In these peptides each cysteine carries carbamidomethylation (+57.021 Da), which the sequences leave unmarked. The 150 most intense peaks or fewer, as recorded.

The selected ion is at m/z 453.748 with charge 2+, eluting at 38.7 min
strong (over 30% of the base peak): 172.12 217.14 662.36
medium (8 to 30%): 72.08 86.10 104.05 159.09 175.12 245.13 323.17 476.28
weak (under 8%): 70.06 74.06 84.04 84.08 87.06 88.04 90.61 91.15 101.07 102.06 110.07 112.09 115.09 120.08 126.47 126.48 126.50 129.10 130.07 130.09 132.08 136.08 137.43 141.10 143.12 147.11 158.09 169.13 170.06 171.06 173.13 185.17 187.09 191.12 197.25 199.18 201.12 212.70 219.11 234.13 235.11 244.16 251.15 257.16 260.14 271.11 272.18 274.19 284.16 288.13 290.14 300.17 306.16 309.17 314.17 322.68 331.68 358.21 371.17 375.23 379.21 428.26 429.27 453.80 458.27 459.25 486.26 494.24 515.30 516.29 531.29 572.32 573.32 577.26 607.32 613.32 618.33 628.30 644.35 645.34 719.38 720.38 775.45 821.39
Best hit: MIWTTVR (almost certain)
Modified residues: none
Elemental formula: C41H67N11O10S
Monoisotopic mass: 905.4793 Da
Explained intensity: 74%
Backbone bonds with an ion: 6 of 6
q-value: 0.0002
Organism: Sordaria macrospora
Residues whose order the peaks leave open: none
Interpreted peaks:
* 217.14 = a2
* 662.36 = y5
* 476.28 = y4
* 159.09 = imm(W)
* 104.05 = imm(M)
* 86.10 = imm(L/I)
* 323.17 = y5-17(2+)
* 245.13 = b2
* 72.08 = imm(V)
* 175.12 = y1
* 775.45 = y6
* 375.23 = y3
* 644.35 = y5-18
* 645.34 = y5-17
* 358.21 = y3-17
* 459.25 = y4-17
* 274.19 = y2
* 74.06 = imm(T)
* 257.16 = y2-17
* 201.12 = internal-TV
* 158.09 = y1-17
* 272.18 = internal-IW-28
* 112.09 = imm(R-17)
* 331.68 = y5(2+)
* 288.13 = internal-WT
* 322.68 = y5-18(2+)
* 458.27 = y4-18
* 173.13 = internal-TV-28
* 300.17 = internal-IW
* 260.14 = internal-WT-28
Likely also present: WFGSPVGR [z=2] - y4 428.26, y5 515.30, y6 572.32, y7 719.38

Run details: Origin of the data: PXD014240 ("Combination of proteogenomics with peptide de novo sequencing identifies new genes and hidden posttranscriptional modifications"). This one is from Sordaria macrospora. Experimental condition: strain: R19027 (wild type); genotype: wild type; genome: PRJNA391581; material: mycelium; time: 7 days; medium: BMM liquid medium; method: trypsin digestion, pH 8. Proteins were digested with trypsin.